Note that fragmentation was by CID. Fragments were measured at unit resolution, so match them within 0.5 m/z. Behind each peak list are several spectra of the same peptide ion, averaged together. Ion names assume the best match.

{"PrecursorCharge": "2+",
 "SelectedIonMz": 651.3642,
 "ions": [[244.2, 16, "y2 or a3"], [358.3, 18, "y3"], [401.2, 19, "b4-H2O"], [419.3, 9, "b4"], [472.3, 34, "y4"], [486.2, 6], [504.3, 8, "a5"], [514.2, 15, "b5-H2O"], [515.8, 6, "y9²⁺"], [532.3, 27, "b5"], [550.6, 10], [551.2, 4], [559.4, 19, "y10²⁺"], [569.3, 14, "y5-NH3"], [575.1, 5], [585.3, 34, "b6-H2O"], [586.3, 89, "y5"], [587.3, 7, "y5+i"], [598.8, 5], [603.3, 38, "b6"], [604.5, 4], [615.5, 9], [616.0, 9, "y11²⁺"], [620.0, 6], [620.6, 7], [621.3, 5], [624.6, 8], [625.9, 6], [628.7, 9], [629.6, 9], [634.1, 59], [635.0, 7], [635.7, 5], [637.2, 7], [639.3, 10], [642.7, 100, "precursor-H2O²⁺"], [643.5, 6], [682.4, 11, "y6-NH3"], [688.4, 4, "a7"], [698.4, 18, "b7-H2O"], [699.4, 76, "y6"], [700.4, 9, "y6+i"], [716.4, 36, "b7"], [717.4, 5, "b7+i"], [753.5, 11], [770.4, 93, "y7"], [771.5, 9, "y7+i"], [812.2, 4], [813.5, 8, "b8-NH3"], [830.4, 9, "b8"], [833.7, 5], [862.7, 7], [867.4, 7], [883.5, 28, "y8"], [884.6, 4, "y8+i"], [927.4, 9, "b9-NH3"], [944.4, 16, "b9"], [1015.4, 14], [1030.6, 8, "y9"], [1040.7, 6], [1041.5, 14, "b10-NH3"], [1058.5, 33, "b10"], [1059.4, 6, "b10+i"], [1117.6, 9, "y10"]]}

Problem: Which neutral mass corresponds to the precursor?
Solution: Mass (neutral) 1300.714 Da, computed as (m/z − 1.00728) × 2.

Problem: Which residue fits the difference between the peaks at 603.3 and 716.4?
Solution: Difference 113.1, in line with leucine or isoleucine (L/I) (residue mass 113.1).

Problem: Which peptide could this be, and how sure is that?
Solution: ALSFLALNNNPK (firm)

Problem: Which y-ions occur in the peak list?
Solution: y3, y4, y5, y6, y7, y8, y9, y10 and y11.